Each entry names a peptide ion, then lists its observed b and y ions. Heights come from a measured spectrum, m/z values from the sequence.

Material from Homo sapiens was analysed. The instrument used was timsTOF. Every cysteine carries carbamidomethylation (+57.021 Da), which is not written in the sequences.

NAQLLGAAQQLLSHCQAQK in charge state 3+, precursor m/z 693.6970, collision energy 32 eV
BEGIN PEAKS
pic 314.15 / 32 <b3>
pic 474.27 / 33 <y4>
pic 770.39 / 100 <y14 2+>
pic 771.36 / 52 <y6>
pic 826.93 / 61 <y15 2+>
pic 858.39 / 73 <y7>
pic 883.47 / 59 <y16 2+>
pic 947.50 / 43 <y17 2+>
END PEAKS

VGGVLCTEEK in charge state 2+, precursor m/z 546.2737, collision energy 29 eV
BEGIN PEAKS
pic 313.19 / 65 <b4>
pic 426.27 / 41 <b5>
pic 666.28 / 47 <y5>
pic 779.36 / 100 <y6>
pic 878.43 / 70 <y7>
pic 935.45 / 41 <y8>
pic 992.47 / 71 <y9>
END PEAKS

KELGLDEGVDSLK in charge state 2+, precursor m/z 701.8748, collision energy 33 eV
BEGIN PEAKS
pic 347.23 / 52 <y3>
pic 428.25 / 92 <b4>
pic 561.32 / 77 <y5>
pic 618.35 / 95 <y6>
pic 656.36 / 92 <b6>
pic 785.40 / 75 <b7>
pic 862.42 / 78 <y8>
pic 1032.52 / 76 <y10>
pic 1056.52 / 27 <b10>
pic 1145.60 / 100 <y11>
pic 1274.65 / 57 <y12>
END PEAKS

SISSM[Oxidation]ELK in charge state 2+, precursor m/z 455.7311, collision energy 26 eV
BEGIN PEAKS
pic 389.24 / 25 <y3>
pic 536.27 / 23 <y4>
pic 623.31 / 22 <y5>
pic 710.34 / 100 <y6>
pic 764.35 / 12 <b7>
pic 823.42 / 12 <y7>
END PEAKS

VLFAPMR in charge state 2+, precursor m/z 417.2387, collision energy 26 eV
BEGIN PEAKS
pic 306.16 / 19 <y2>
pic 403.21 / 17 <y3>
pic 431.27 / 17 <b4>
pic 474.25 / 27 <y4>
pic 621.32 / 100 <y5>
pic 734.40 / 27 <y6>
END PEAKS

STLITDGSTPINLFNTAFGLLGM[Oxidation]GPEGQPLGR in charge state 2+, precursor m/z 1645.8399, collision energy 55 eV
BEGIN PEAKS
pic 442.28 / 71 <y4>
pic 627.36 / 39 <y6>
pic 775.38 / 70 <b8>
pic 853.45 / 58 <y8>
pic 1313.69 / 100 <b13>
pic 1544.79 / 28 <y15>
END PEAKS

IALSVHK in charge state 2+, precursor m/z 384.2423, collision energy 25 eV
BEGIN PEAKS
pic 284.17 / 29 <y2>
pic 383.24 / 22 <y3>
pic 385.24 / 25 <b4>
pic 470.27 / 19 <y4>
pic 583.36 / 100 <y5>
pic 621.37 / 18 <b6>
pic 654.39 / 40 <y6>
END PEAKS

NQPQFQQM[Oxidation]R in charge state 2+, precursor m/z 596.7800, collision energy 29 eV
BEGIN PEAKS
pic 243.11 / 52 <b2>
pic 578.27 / 59 <y4>
pic 725.34 / 100 <y5>
pic 743.35 / 47 <b6>
pic 853.40 / 64 <y6>
pic 950.45 / 91 <y7>
END PEAKS

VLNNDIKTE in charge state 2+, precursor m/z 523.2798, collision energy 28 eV
BEGIN PEAKS
pic 213.16 / 24 <b2>
pic 377.20 / 88 <y3>
pic 490.29 / 99 <y4>
pic 605.31 / 49 <y5>
pic 669.36 / 68 <b6>
pic 719.36 / 8 <y6>
pic 833.40 / 100 <y7>
pic 946.48 / 50 <y8>
END PEAKS